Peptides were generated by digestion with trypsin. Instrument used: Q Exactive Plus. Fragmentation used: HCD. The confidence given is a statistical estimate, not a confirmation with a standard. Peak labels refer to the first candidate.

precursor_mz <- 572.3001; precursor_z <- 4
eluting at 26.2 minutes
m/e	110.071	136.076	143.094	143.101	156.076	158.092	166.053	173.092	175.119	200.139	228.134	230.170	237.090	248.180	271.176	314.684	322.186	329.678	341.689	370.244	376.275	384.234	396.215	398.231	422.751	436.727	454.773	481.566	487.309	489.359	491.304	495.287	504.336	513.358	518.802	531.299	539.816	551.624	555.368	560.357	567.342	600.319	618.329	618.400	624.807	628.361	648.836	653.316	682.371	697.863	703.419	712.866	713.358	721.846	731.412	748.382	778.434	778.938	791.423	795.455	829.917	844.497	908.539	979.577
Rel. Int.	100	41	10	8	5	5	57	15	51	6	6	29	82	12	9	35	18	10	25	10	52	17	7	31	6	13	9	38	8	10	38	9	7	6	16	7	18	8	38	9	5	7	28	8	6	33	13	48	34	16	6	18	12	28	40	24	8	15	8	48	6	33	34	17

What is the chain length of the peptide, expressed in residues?
It has 16 residues.

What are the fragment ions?
y1 376.275, y2 491.304, y3 628.361, y3^2 314.684, y4 791.423, y4^2 396.215, y8^2 624.807, y9^2 653.316, y10^2 721.846, y10^3 481.566, b3 531.299, b4 618.329, b5 731.412, b6 844.497, b10^2 648.836, b11^2 712.866, b12^2 748.382, b13^2 829.917, b4-H2O 600.319, a5 703.419, imm(H) 110.071, imm(Y) 136.076, intact tag 230.170

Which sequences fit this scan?
(+229.16)-TAESLLHGEEQAYHDK(+229.16) [99%]

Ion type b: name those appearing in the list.
b3, b4, b5, b6, b10, b11, b12 and b13.